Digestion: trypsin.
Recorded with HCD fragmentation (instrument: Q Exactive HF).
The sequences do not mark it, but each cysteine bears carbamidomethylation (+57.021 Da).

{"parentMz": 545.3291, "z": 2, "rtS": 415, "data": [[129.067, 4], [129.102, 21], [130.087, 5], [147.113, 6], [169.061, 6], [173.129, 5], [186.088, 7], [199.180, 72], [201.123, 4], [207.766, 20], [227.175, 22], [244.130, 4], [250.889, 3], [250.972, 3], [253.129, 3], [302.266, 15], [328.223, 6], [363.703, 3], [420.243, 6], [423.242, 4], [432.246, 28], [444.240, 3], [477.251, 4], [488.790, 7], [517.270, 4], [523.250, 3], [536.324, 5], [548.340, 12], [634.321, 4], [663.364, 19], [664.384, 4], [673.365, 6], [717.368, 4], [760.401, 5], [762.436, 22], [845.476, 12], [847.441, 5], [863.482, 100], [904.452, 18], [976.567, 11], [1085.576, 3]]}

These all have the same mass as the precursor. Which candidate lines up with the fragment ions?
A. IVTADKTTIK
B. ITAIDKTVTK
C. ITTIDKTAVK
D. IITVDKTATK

D. Matched b and y ions stand at 3 for A, 3 for B, 3 for C and 11 for D.

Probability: 99%
Assigned peaks: 129.102 is y1-H2O+, 130.087 is y1-NH3+, 147.113 is y1+, 173.129 is internal TV-CO, 199.180 is a2+, 201.123 is internal TV, 227.175 is b2+, 244.130 is internal DK, 328.223 is b3+, 420.243 is y4+, 423.242 is y8-H2O++, 432.246 is y8++, 488.790 is y9++, 536.324 is prec-H2O++, 548.340 is y5+, 663.364 is y6+, 762.436 is y7+, 845.476 is y8-H2O+, 863.482 is y8+, 976.567 is y9+